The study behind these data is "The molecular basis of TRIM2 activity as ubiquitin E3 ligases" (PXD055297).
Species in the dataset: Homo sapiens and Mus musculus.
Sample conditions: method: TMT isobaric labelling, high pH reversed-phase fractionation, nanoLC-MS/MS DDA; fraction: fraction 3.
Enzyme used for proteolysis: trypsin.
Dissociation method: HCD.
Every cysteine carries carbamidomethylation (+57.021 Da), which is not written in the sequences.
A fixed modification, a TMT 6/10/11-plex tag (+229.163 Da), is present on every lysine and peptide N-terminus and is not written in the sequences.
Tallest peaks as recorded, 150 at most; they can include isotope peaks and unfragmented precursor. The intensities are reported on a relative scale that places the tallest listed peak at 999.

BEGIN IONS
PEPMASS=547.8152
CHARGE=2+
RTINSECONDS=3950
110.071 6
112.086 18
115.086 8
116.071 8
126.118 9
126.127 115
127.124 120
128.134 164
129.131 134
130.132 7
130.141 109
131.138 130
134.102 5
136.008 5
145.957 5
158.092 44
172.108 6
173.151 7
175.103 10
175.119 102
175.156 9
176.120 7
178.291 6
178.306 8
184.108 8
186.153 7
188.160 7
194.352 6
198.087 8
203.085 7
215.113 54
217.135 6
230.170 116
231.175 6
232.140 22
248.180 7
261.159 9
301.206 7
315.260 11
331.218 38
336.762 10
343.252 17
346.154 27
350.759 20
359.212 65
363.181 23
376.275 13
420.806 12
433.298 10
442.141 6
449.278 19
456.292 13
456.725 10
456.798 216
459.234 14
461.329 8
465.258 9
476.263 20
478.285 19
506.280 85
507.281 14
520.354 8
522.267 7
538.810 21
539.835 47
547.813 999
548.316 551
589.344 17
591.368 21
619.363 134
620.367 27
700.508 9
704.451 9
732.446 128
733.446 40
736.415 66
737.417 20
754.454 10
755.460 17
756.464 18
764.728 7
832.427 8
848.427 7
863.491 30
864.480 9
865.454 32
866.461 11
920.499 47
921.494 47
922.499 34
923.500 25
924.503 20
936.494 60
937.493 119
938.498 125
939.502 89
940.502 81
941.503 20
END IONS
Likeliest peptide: EFILMGR 0.99
Theoretical neutral mass: 1093.6157 Da | Matched intensity: 72% | Bonds covered: 6 of 6 | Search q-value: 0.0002 | Protein: Mitochondrial-processing peptidase subunit alpha (Pmpca, Q9DC61) | Location: 410-416 | Observed mass: 1093.616 Da | Residues the ladder does not order: none
Ions assigned: immonium R-NH3 112.086, tag reporter 126.118, tag reporter 126.127, tag reporter 127.124, tag reporter 128.134, tag reporter 129.131, tag reporter 130.132, tag reporter 130.141, tag reporter 131.138, y1-NH3 158.092, y1 175.119, y1 13C 176.120, y2-NH3 215.113, tag ion 230.170, tag ion 13C 231.175, y2 232.140, internal FI 261.159, a1 331.218, y3-NH3 346.154, b1 359.212, y3 363.181, y4-NH3 459.234, y4 476.263, a2 478.285, b2 506.280, b2 13C 507.281, p-H2O++ 538.810, p++ 547.813, p++ 13C 548.316, y5 589.344, a3 591.368, b3 619.363, b3 13C 620.367, a4 704.451, b4 732.446, b4 13C 733.446, y6 736.415, y6 13C 737.417, b5 863.491